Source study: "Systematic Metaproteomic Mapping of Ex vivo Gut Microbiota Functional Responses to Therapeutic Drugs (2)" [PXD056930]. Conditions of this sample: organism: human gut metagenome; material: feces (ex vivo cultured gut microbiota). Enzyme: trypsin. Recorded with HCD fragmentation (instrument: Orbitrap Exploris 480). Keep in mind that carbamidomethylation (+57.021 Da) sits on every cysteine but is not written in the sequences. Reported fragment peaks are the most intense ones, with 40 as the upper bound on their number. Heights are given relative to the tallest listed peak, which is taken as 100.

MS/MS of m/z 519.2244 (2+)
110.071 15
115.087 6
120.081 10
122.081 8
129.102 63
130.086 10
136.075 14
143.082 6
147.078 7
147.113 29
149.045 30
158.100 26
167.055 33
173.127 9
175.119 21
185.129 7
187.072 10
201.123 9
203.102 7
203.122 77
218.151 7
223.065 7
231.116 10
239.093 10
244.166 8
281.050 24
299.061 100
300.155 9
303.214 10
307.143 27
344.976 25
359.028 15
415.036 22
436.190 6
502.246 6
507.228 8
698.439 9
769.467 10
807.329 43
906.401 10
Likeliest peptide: MVGNEAECK (confidence 99%)
Modified residues: only the fixed ones; Molecular formula: C40H68N12O16S2; Share of listed intensity explained: 37%; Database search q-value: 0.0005; Neutral mass: 1036.434 Da; Specificity: one end was not made by the enzyme
Peak assignments: 203.122 is a2, 129.102 is y1-H2O, 807.329 is y7, 147.113 is y1, 307.143 is y2, 231.116 is b2, 130.086 is y1-NH3, 906.401 is y8, 507.228 is y4, 436.190 is y3